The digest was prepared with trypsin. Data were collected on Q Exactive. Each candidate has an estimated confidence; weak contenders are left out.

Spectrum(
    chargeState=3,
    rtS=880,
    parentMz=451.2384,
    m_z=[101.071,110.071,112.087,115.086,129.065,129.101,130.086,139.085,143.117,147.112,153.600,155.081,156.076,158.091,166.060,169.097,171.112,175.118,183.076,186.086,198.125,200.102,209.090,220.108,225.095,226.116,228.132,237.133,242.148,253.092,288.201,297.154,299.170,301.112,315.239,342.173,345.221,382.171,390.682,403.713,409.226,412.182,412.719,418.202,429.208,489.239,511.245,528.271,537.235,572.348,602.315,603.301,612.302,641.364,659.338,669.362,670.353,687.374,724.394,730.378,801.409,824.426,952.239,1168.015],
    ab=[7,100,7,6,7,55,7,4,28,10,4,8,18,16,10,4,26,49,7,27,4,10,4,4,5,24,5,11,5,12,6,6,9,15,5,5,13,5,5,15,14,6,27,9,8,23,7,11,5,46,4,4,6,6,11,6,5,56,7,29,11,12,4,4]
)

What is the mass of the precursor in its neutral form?
1350.693 Da [(m/z − 1.00728) × 3].

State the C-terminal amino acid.
The residue is arginine (R).

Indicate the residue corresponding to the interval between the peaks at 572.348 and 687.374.
The spacing comes out at 115.026. That corresponds to asparagine (N) with deamidation, residue mass 115.027.

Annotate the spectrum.
110.071 [immonium H]; 112.087 [immonium R-NH3]; 143.117 [internal-GI-CO]; 158.091 [y1-NH3]; 171.112 [internal-GI]; 175.118 [y1]; 186.086 [internal-NA]; 225.095 [internal-HN(deam)-CO]; 226.116 [b2-NH3]; 228.132 [internal-GGI]; 237.133 [internal-VH]; 242.148 [internal-GIA]; 253.092 [internal-HN(deam)]; 297.154 [b3-NH3]; 299.170 [internal-GGIA]; 301.112 [internal-NAD]; 345.221 [y3]; 382.171 [b7-NH3^2]; 390.682 [b7^2]; 412.182 [b4-NH3]; 412.719 [y8^2]; 429.208 [b4]; 511.245 [b5-NH3]; 528.271 [b5]; 572.348 [y6]; 603.301 [y12-H2O^2]; 612.302 [y12^2]; 670.353 [y7-NH3]; 687.374 [y7]; 824.426 [y8]

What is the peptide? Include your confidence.
KNADVHN(deam)GGIAVR [almost certain, 99%]

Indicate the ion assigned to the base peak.
m/z 110.071 is due to immonium H, that is, the immonium ion of histidine.